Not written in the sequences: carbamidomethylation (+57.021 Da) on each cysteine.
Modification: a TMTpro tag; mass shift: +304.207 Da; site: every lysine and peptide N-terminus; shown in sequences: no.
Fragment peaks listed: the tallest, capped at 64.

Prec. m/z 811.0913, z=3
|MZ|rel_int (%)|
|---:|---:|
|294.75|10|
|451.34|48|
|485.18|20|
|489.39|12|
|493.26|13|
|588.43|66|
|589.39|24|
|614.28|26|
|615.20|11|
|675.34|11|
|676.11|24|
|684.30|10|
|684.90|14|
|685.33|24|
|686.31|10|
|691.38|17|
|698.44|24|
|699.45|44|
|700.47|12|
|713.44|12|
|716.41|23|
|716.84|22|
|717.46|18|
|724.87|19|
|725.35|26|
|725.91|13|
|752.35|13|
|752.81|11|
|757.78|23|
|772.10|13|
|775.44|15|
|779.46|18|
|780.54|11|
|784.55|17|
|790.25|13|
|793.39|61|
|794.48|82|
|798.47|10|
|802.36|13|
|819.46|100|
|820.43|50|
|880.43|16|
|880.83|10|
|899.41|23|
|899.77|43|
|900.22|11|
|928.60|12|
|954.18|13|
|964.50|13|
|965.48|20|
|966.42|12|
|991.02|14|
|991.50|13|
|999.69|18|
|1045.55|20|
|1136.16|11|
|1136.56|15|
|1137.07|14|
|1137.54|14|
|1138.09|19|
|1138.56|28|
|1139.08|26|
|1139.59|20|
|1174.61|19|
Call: EEQQPEEEEALVQHK - very high
PTMs: only the fixed ones
Monoisotopic mass: 2430.2524 Da
Precursor mass error: -0.1 ppm
Explained intensity: 37%
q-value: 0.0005
Species: Homo sapiens
Precursor neutral mass: 2430.252 Da
Order taken from the database: E1-Q3, P5-E6, L11-V12
Annotated peaks:
- 294.75: y2++
- 451.34: y1
- 588.43: y2
- 589.39: y2 isotope
- 691.38: b3
- 698.44: y3-H2O
- 699.45: y3-NH3
- 700.47: y3-NH3 isotope
- 716.41: y3
- 716.84: b9++
- 752.35: b10++
- 819.46: b4
- 820.43: b4 isotope
- 928.60: y5
- 999.69: y6
- 1045.55: b6
- 1174.61: b7

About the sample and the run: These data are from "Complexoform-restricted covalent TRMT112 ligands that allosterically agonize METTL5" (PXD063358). Organism of origin: Homo sapiens. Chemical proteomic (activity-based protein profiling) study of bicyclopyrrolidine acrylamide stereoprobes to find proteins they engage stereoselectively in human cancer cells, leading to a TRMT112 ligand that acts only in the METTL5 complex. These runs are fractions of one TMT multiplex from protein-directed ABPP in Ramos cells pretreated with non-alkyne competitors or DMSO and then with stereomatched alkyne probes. Conditions of this sample: strain: Ramos; material: cells; extract: streptavidin enrichment of probe-labelled proteins (protein-directed ABPP); method: TMT multiplex, MS3, Orbitrap; multiplexed conditions: DMSO or competitors FWG-1A, FWG-1B, FWG-2A, FWG-2B (50 µM, 3 h) followed by alkyne probes FWG-3A, FWG-3B, FWG-4A, FWG-4B (10 µM, 1 h); fraction: 02. The protein sample was treated with trypsin for digestion. Fragmentation method: CID. MS2 resolution: low (0.5 m/z tolerance).